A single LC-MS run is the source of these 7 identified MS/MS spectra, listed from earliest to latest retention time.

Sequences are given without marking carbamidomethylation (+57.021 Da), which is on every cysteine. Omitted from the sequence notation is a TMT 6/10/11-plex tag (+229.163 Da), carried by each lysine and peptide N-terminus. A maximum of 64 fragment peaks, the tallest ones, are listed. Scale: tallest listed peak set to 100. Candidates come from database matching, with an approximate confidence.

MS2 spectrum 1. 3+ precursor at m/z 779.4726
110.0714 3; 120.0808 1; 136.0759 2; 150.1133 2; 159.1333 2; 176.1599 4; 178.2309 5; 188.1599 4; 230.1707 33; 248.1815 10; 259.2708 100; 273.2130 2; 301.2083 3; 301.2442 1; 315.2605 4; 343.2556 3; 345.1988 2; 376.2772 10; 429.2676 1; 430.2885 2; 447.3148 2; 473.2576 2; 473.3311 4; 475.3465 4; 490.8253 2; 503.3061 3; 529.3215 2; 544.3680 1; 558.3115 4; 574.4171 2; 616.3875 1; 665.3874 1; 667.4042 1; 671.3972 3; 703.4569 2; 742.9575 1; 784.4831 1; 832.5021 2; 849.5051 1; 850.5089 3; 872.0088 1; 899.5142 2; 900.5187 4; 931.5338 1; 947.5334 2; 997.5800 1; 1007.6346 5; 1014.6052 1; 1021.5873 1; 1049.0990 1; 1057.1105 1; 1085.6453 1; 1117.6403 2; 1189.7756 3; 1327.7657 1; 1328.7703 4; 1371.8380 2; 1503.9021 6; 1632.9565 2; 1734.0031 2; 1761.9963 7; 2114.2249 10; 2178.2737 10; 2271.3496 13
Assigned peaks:
- 136.0759: imm(Y)
- 230.1707: whole tag
- 315.2605: a1
- 343.2556: b1
- 376.2772: y1
- 430.2885: b2
- 475.3465: y2
- 574.4171: y3
- 703.4569: y4
- 742.9575: b10-H2O^2+
- 832.5021: y5
- 947.5334: y6
- 1007.6346: b5
- 1117.6403: y8
- 1327.7657: y10
- 1328.7703: y10 iso1
Possible identities:
1) ISYGKPIGIDEEVVK picked at isotope +2 (confidence 0.90)
Calculated mass: 2333.3815 Da; Precursor neutral mass: 2335.396 Da (M+2 peak)

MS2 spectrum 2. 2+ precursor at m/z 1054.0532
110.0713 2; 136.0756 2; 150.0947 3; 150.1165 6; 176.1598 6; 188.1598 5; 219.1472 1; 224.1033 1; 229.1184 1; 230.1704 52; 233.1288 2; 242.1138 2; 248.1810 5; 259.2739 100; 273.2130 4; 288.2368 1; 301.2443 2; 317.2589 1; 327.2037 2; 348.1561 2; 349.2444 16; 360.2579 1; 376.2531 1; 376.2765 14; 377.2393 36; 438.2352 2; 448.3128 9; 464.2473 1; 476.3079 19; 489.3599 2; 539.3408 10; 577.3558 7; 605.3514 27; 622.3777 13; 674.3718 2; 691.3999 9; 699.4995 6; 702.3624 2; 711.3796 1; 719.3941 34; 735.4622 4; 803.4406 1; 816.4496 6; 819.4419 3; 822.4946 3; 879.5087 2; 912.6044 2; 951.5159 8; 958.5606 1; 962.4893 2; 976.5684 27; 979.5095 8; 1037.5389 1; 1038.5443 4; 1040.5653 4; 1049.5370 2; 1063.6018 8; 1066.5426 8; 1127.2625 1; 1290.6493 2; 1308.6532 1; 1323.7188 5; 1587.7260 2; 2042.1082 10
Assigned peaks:
- 136.0756: imm(Y)
- 224.1033: internal SPG-H2O
- 230.1704: whole tag
- 242.1138: internal SPG
- 348.1561: internal PYS
- 349.2444: a1
- 376.2765: y1
- 377.2393: b1
- 448.3128: a2
- 476.3079: b2
- 539.3408: y2
- 577.3558: a3
- 605.3514: b3
- 622.3777: y3-CH4SO
- 691.3999: a4
- 702.3624: b4-NH3
- 719.3941: b4
- 735.4622: y4-CH4SO
- 816.4496: b5
- 822.4946: y5-CH4SO
- 951.5159: a6
- 962.4893: b6-NH3
- 976.5684: y7-CH4SO
- 979.5095: b6
- 1038.5443: a7
- 1040.5653: y7
- 1063.6018: y8-CH4SO
- 1066.5426: b7
- 1323.7188: y10-CH4SO
Possible identities:
1) FVENPYSPGSLM(+15.99)YK picked at isotope +1 (confidence 0.90)
2) FVENPYSP(+15.99)GSLMYK picked at isotope +1 (confidence 0.10)
Calculated mass: 2105.0909 Da; Precursor neutral mass: 2106.092 Da (M+1 peak)

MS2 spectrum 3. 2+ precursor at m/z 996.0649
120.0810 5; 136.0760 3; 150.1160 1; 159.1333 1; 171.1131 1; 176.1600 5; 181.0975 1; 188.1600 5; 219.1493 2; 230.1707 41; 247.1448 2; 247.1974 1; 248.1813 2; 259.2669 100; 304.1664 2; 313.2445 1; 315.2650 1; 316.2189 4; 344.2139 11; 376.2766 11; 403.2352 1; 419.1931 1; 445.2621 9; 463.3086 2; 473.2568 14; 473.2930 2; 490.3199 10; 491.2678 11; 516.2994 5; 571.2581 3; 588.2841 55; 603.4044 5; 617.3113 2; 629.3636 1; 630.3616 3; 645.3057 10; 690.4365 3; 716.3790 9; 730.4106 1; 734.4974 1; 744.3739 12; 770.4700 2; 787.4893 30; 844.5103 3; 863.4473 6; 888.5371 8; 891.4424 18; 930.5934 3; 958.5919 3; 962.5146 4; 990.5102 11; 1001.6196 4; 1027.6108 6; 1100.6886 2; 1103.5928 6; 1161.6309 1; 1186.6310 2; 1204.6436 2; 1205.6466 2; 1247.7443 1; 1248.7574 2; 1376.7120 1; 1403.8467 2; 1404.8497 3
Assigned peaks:
- 120.0810: imm(F)
- 219.1493: internal VF-CO
- 230.1707: whole tag
- 247.1448: internal VF
- 304.1664: internal GVF
- 316.2189: a1
- 344.2139: b1
- 376.2766: y1
- 403.2352: internal GVFV
- 419.1931: internal N(+0.98)GVF
- 445.2621: a2
- 473.2568: b2
- 473.2930: y2-NH3
- 490.3199: y2
- 571.2581: b3-NH3
- 588.2841: b3
- 603.4044: y3
- 617.3113: a4
- 645.3057: b4
- 690.4365: y4
- 716.3790: a5
- 744.3739: b5
- 770.4700: y5-NH3
- 787.4893: y5
- 863.4473: a6
- 888.5371: y6
- 891.4424: b6
- 962.5146: a7
- 990.5102: b7
- 1001.6196: y7
- 1100.6886: y8
- 1103.5928: b8
- 1186.6310: b9-H2O
- 1204.6436: b9
- 1205.6466: b9 iso1
- 1403.8467: y11
- 1404.8497: y11 iso1
Possible identities:
1) NEN(+0.98)GVFVLTPSLNK (confidence 0.99)
Calculated mass: 1990.1141 Da; Precursor neutral mass: 1990.115 Da

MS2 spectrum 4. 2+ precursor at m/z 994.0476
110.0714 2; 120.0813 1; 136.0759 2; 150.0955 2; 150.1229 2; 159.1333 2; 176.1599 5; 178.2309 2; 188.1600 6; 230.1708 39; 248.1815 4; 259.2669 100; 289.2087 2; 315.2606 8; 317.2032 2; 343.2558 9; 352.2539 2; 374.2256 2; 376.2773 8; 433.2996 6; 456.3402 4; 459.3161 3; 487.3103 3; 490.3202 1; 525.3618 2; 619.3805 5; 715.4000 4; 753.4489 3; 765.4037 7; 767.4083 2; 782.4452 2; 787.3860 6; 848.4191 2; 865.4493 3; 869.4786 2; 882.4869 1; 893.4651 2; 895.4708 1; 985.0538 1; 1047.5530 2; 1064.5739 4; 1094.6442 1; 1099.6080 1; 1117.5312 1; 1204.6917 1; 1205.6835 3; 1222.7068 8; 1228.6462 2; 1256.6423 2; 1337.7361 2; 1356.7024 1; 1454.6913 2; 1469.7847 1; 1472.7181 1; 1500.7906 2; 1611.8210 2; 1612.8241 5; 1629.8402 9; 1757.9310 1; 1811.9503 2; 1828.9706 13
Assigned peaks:
- 136.0759: imm(Y)
- 230.1708: whole tag
- 289.2087: a1
- 317.2032: b1
- 374.2256: b2
- 376.2773: y1
- 459.3161: a3
- 487.3103: b3
- 490.3202: y2
- 765.4037: b5
- 882.4869: y5
- 893.4651: b6
- 985.0538: p-H2O^2+
- 1094.6442: y7
- 1204.6917: y8-H2O
- 1205.6835: y8-NH3
- 1222.7068: y8
- 1228.6462: a9
- 1256.6423: b9
- 1337.7361: y9
- 1500.7906: y10
- 1611.8210: b12
Possible identities:
1) SGLYDQVIEQLNK with a sodium ion in place of a proton (+21.982 Da); the site is not settled (confidence 0.90)
Precursor neutral mass: 1986.081 Da

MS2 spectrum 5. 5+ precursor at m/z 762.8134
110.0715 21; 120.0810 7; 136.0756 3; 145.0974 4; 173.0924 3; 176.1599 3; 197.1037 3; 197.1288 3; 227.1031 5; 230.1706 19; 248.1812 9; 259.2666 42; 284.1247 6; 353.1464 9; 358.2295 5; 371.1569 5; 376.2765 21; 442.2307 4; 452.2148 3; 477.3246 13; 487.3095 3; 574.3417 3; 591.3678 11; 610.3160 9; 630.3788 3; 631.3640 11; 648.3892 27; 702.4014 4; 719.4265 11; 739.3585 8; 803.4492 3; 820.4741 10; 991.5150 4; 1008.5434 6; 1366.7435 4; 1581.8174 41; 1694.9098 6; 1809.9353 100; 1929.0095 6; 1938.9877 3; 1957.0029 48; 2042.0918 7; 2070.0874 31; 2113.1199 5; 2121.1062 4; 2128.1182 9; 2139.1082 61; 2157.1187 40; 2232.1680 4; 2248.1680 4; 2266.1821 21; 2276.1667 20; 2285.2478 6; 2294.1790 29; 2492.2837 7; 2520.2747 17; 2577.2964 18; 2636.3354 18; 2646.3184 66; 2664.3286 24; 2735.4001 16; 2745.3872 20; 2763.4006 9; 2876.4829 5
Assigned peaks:
- 110.0715: imm(H)
- 120.0810: imm(F)
- 145.0974: internal TA-CO
- 173.0924: internal TA
- 227.1031: internal PE
- 230.1706: whole tag
- 284.1247: internal PEG
- 358.2295: b1
- 371.1569: internal PEGS
- 376.2765: y1
- 477.3246: y2
- 574.3417: y3-NH3
- 591.3678: y3
- 610.3160: b3
- 630.3788: y4-H2O
- 631.3640: y4-NH3
- 648.3892: y4
- 702.4014: y5-NH3
- 719.4265: y5
- 739.3585: b4
- 803.4492: y6-NH3
- 820.4741: y6
- 991.5150: b6-NH3
- 1008.5434: b6
- 1581.8174: b11
- 1694.9098: b12
- 1809.9353: b13
- 1929.0095: a14
- 1938.9877: b14-H2O
- 1957.0029: b14
- 2042.0918: a15
- 2070.0874: b15
- 2139.1082: b16-H2O
- 2157.1187: b16
- 2266.1821: a17
- 2276.1667: b17-H2O
- 2294.1790: b17
- 2492.2837: a19
- 2520.2747: b19
- 2577.2964: b20
- 2636.3354: a21
- 2646.3184: b21-H2O
- 2664.3286: b21
- 2735.4001: a22
- 2745.3872: b22-H2O
- 2763.4006: b22
- 2876.4829: b23
Possible identities:
1) QHDELRPITFDLDFISHPEGSVLITAGNTK picked at isotope +1 (confidence 0.99)
Calculated mass: 3808.0201 Da; Precursor neutral mass: 3809.031 Da (M+1 peak)

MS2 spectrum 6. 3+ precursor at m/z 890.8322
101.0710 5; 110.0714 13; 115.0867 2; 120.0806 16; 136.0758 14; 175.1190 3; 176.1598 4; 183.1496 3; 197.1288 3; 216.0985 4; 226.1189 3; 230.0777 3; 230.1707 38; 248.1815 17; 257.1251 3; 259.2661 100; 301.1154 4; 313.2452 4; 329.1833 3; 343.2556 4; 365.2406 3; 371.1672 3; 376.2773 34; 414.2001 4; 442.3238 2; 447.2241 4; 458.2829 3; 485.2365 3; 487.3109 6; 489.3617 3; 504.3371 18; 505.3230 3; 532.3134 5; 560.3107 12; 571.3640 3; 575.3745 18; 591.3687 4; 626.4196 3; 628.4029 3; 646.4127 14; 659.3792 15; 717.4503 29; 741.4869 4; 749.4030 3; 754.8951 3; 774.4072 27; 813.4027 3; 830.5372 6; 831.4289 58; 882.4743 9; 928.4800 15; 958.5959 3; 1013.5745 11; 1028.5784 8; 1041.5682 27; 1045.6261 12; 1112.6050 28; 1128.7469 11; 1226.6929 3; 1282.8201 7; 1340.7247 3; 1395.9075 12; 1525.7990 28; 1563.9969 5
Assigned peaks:
- 101.0710: imm(Q)
- 216.0985: internal SQ
- 230.0777: internal DN
- 230.1707: whole tag
- 301.1154: internal DNA
- 329.1833: internal SQI
- 376.2773: y1
- 414.2001: internal ALDN
- 447.2241: b2
- 487.3109: y2-NH3
- 504.3371: y2
- 532.3134: a3
- 560.3107: b3
- 575.3745: y3
- 628.4029: y4-H2O
- 646.4127: y4
- 659.3792: b4
- 717.4503: y5
- 774.4072: b5
- 830.5372: y6
- 831.4289: b6
- 928.4800: b7
- 958.5959: y7
- 1013.5745: a8
- 1041.5682: b8
- 1045.6261: y8
- 1112.6050: b9
- 1340.7247: b11
- 1525.7990: b13
Possible identities:
1) GCIVDGPLALDNAVSQIAAAQK picked at isotope +1 (confidence 0.99)
Calculated mass: 2668.4624 Da; Precursor neutral mass: 2669.475 Da (M+1 peak)

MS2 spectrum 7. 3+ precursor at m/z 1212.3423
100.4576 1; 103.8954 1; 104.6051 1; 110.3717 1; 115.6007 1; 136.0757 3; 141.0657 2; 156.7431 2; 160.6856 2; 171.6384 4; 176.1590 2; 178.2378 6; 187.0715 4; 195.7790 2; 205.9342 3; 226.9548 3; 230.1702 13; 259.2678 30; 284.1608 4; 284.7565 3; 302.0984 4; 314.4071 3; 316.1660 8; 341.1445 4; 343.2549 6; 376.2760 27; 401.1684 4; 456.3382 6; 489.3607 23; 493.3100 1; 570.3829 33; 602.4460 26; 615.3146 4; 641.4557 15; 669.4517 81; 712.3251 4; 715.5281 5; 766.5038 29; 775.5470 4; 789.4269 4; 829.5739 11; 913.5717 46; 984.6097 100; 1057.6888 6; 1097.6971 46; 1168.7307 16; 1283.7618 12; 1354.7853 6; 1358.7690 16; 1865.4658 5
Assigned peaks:
- 136.0757: imm(Y)
- 187.0715: internal AD
- 230.1702: whole tag
- 302.0984: internal GED
- 316.1660: internal PFA
- 343.2549: b1
- 376.2760: y1
- 401.1684: internal VGED
- 456.3382: b2
- 489.3607: y2
- 570.3829: b3
- 602.4460: y3
- 615.3146: internal PFAIAD
- 641.4557: a4
- 669.4517: b4
- 715.5281: y4
- 766.5038: b5
- 829.5739: y5
- 913.5717: b6
- 984.6097: b7
- 1057.6888: y7
- 1097.6971: b8
- 1168.7307: b9
- 1283.7618: b10
- 1354.7853: b11
- 1358.7690: y10
Possible identities:
1) ILNVPFAIADATSLTEAGYVGEDVENILLK picked at isotope +1 (confidence 0.99)
Calculated mass: 3632.9959 Da; Precursor neutral mass: 3634.005 Da (M+1 peak)

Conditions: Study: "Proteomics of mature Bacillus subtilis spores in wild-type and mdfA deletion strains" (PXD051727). Species: Bacillus subtilis PY79. Recorded for this sample: strain: PY79; material: mature spores; extract: high pH reversed-phase peptide fraction; fraction: 5. enzyme=trypsin. The experiment used Orbitrap Fusion as its mass spectrometer.